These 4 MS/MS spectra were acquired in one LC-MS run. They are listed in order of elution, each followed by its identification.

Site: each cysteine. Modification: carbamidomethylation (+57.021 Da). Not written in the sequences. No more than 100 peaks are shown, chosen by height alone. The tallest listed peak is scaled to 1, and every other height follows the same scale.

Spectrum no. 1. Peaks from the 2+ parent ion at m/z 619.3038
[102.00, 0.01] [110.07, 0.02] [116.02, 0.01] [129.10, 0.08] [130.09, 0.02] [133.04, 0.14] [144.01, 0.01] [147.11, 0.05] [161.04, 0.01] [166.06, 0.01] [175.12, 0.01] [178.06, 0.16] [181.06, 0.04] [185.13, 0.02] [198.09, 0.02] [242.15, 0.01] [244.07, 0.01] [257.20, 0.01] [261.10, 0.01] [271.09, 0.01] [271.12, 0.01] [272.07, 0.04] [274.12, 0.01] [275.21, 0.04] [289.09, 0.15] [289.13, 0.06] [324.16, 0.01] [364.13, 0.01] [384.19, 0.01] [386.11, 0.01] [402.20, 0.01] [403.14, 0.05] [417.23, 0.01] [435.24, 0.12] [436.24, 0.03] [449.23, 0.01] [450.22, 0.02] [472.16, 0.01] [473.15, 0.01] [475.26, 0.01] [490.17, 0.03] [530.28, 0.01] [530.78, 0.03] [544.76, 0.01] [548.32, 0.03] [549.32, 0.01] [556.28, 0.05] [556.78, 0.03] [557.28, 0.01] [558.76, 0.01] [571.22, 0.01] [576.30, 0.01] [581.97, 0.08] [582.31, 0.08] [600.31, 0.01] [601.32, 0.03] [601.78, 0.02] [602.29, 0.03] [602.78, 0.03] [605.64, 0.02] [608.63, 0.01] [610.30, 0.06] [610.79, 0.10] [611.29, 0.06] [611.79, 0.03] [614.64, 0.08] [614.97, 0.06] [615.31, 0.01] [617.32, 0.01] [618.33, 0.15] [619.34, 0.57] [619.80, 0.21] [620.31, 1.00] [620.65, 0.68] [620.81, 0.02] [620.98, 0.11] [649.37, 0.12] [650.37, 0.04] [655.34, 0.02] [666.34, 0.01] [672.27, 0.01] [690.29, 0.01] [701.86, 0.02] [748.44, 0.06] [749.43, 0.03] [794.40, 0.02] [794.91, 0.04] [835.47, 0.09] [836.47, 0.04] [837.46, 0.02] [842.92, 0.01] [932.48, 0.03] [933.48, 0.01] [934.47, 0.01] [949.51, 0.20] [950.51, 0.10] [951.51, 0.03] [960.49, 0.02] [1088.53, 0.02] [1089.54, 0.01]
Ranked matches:
* CQNSVTICKK | firm, 99%
Precursor mass error: -2.0 ppm
Source protein: Thrombospondin-1 (THBS1, P07996)
Protein positions: 341-350
Explained peaks: 949.51 y8, 289.09 b2, 133.04 a1, 649.37 y5, 435.24 y3, 950.51 y8+i, 610.79 p-NH3^2, 835.47 y7, 129.10 y1-H2O, 610.30 p-H2O^2, 611.29 p-NH3^2+i, 289.13 int CK, 748.44 y6, 403.14 b3, 147.11 y1, 275.21 y2, 650.37 y5+i, 272.07 b2-NH3, 836.47 y7+i, 951.51 y8+2i, 490.17 b4, 932.48 y8-NH3, 530.78 y9-NH3^2, 548.32 y4, 611.79 p-NH3^2+2i, 436.24 y3+i, 130.09 y1-NH3, 571.22 b5-H2O, 672.27 b6-H2O, 933.48 y8-NH3+i, 530.28 y9-H2O^2, 386.11 b3-NH3, 271.09 b2-H2O, 473.15 b4-NH3, 257.20 y2-H2O, 261.10 a2, 690.29 b6, 472.16 b4-H2O, 475.26 y8^2, 549.32 y4+i, 417.23 y3-H2O, 274.12 int IC

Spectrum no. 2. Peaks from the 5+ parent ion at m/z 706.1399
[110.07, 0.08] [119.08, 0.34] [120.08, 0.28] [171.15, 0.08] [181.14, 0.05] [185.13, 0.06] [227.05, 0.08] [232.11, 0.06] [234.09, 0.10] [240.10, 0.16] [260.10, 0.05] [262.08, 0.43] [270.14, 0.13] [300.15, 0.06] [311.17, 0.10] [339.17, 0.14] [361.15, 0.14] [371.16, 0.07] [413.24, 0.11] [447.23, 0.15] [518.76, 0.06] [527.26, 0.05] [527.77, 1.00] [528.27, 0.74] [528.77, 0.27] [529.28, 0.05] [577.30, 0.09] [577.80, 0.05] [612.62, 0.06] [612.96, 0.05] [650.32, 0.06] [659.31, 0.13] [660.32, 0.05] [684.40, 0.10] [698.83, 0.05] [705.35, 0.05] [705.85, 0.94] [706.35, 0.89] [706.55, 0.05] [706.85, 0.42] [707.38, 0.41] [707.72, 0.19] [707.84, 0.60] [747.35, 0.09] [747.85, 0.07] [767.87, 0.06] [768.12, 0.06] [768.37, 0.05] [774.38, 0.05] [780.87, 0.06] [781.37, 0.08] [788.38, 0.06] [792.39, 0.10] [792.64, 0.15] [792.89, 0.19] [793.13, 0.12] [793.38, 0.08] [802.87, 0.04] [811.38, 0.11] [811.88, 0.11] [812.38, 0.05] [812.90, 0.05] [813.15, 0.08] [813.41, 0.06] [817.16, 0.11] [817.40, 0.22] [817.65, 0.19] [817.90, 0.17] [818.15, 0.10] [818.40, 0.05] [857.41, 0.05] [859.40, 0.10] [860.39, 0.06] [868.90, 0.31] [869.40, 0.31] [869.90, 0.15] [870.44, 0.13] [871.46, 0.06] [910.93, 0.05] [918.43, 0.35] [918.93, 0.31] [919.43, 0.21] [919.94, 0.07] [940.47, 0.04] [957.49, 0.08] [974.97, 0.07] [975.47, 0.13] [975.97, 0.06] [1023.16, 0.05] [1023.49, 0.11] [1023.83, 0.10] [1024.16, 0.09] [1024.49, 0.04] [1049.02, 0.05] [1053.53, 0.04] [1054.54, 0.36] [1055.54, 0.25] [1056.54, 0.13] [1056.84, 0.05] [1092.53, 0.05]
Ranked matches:
* TCVVCARPLEGTSFIVDQANRPHCVPDYHK | firm, 99%
Precursor mass error: -2.1 ppm
Source protein: Zyxin (ZYX, Q15942)
Protein positions: 469-498
Explained peaks: 262.08 b2, 869.40 y14^2+i, 868.90 y14^2, 120.08 imm(F), 869.90 y14^2+2i, 447.23 y3, 361.15 b3, 975.47 y16^2+i, 659.31 y5, 1023.49 y26^3+i, 811.38 y13^2, 811.88 y13^2+i, 1023.83 y26^3+2i, 234.09 a2, 792.39 b21^3, 1024.16 y26^3+3i, 747.35 y12^2, 110.07 imm(H), 781.37 b14-H2O^2+i, 747.85 y12^2+i, 974.97 y16^2, 860.39 y14-NH3^2, 975.97 y16^2+2i, 300.15 int LEG, 780.87 b14-H2O^2, 612.62 y15^3, 650.32 y16^3, 1023.16 y26^3, 612.96 y15^3+i, 660.32 y5+i, 812.38 y13^2+2i, 802.87 y13-NH3^2

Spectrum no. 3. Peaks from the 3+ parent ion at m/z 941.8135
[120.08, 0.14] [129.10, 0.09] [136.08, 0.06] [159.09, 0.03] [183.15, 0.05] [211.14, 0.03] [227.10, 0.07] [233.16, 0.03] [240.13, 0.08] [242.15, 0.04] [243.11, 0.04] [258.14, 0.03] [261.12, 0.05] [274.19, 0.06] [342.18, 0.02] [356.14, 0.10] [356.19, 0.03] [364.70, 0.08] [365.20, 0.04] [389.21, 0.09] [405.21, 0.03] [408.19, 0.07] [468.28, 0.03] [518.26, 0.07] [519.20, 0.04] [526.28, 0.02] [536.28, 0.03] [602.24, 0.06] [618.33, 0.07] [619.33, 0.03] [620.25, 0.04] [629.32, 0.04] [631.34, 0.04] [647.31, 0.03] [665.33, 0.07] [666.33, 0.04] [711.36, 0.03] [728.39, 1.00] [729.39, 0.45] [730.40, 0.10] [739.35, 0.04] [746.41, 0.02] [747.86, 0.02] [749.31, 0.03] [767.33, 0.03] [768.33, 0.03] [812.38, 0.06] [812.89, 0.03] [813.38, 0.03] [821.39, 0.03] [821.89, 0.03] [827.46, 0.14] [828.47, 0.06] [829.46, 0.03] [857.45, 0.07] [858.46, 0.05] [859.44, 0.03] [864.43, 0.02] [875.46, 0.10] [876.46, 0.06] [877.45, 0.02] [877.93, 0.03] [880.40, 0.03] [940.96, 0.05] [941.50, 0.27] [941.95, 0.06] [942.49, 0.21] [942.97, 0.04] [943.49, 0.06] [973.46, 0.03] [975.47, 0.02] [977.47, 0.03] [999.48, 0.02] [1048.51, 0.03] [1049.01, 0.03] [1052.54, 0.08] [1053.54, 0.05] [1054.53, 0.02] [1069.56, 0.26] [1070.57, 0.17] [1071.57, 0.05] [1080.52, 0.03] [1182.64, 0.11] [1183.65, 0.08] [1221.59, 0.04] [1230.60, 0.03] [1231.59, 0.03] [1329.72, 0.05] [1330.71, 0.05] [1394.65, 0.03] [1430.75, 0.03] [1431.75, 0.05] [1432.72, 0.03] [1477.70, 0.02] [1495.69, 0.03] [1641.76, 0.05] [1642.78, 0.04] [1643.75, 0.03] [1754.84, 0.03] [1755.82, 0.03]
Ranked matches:
* EKPYFPIPEEYTFIQNVPLEDRV | firm, 98%
Precursor mass error: +0.7 ppm
Source protein: Heterogeneous nuclear ribonucleoprotein U (HNRNPU, Q00839)
Protein positions: 463-485
Explained peaks: 728.39 y6, 729.39 y6+i, 1069.56 y9, 1070.57 y9+i, 827.46 y7, 120.08 imm(F), 1182.64 y10, 875.46 b7, 356.14 int PEE, 730.40 y6+2i, 389.21 y3, 240.13 b2-H2O, 1183.65 y10+i, 1052.54 y9-NH3, 364.70 y6^2, 408.19 int PYF, 857.45 b7-H2O, 518.26 b4, 618.33 int PYFPI, 227.10 int PE, 665.33 b5, 812.38 b13-H2O^2, 136.08 imm(Y), 828.47 y7+i, 876.46 b7+i, 274.19 y2, 1641.76 b13, 858.46 b7-H2O+i, 1071.57 y9+2i, 261.12 int PY, 1053.54 y9-NH3+i, 1329.72 y11, 183.15 int PI-CO, 243.11 int QN, 365.20 y6^2+i, 519.20 int PEEY, 739.35 b12-NH3^2, 242.15 int IQ, 666.33 b5+i, 631.34 y5, 620.25 int PEEYT, 711.36 y6-NH3, 619.33 int PYFPI+i, 1230.60 b10, 211.14 int PI, 356.19 int IQN, 1049.01 b17^2+i, 1754.84 b14, 647.31 b5-H2O, 821.39 b13^2, 877.93 b14^2, 1048.51 b17^2, 258.14 b2, 821.89 b13^2+i, 1231.59 b10+i, 536.28 int KPYF, 1430.75 y12, 812.89 b13-H2O^2+i, 1477.70 b12-NH3, 526.28 y9-H2O^2, 747.86 b12^2, 342.18 int QNV

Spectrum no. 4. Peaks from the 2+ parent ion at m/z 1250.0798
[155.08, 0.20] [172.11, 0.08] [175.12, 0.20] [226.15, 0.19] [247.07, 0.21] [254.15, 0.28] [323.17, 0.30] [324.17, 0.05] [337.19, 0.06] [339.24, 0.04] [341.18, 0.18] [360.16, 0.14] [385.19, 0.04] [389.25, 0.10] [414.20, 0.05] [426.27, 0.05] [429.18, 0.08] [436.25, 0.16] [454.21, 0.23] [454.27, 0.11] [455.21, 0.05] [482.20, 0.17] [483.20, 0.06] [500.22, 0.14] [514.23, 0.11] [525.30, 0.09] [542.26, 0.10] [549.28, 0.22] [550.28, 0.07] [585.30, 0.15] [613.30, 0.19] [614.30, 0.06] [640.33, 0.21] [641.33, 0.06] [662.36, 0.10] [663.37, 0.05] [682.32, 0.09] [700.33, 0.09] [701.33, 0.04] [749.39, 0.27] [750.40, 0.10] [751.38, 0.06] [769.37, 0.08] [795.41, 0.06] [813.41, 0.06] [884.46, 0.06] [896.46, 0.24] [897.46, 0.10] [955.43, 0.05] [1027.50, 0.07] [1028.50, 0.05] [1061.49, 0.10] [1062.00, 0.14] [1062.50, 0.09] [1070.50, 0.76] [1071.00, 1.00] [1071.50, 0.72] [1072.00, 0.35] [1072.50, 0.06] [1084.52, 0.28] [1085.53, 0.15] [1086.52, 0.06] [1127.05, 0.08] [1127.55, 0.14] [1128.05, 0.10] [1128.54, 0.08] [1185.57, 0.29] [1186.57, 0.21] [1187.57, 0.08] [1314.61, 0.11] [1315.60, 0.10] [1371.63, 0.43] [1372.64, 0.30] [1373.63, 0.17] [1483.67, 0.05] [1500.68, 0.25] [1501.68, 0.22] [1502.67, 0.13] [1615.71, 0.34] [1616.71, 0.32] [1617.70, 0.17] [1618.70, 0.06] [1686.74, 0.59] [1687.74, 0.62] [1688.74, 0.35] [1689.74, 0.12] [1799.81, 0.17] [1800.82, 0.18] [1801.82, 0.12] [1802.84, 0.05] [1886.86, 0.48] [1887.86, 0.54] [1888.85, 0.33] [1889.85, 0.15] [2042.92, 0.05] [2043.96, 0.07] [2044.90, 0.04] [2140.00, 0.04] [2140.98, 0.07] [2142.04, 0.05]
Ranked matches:
* MDLPGVSIADEGETGM(ox)FSLSTIRG | good, 90%
Precursor mass error: -8.7 ppm
Source protein: pre-rRNA 2'-O-ribose RNA methyltransferase FTSJ3 (FTSJ3, Q8IY81)
Protein positions: 405-428
Explained peaks: 1071.00 y21^2+i, 1070.50 y21^2, 1071.50 y21^2+2i, 1687.74 y16+i, 1686.74 y16, 1887.86 y18+i, 1886.86 y18, 1371.63 y13, 1072.00 y21^2+3i, 1688.74 y16+2i, 1615.71 y15, 1888.85 y18+2i, 1616.71 y15+i, 1372.64 y13+i, 1185.57 y11, 1084.52 y10, 254.15 int PGV, 1500.68 y14, 1501.68 y14+i, 1186.57 y11+i, 247.07 b2, 155.08 int PG, 613.30 b6, 341.18 int PGVS, 1800.82 y17+i, 1799.81 y17, 1373.63 y13+2i, 1617.70 y15+2i, 1889.85 y18+3i, 1085.53 y10+i, 585.30 a6, 1127.55 y22^2+i, 360.16 b3, 1062.00 y21-H2O^2+i, 1502.67 y14+2i, 1801.82 y17+2i, 1689.74 y16+3i, 1314.61 y12, 454.27 int PGVSI, 514.23 b5, 1061.49 y21-H2O^2, 1315.60 y12+i, 1128.05 y22^2+2i, 700.33 b7, 1062.50 y21-H2O^2+2i, 682.32 b7-H2O, 1187.57 y11+2i, 1127.05 y22^2, 1027.50 y9, 795.41 b8-H2O, 813.41 b8, 1618.70 y15+3i, 884.46 b9, 614.30 b6+i, 1802.84 y17+3i, 2042.92 y20, 1483.67 y14-NH3, 1028.50 y9+i, 2140.00 y21

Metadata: The sample derives from Homo sapiens. The sample: extract: whole proteome; method: triplex SILAC (light/medium/heavy), basic reversed-phase fractionation, Q Exactive; silac mix: light lenalidomide 1 uM, medium lenalidomide 10 uM, heavy DMSO; fraction: 13. Note that fragmentation was by HCD.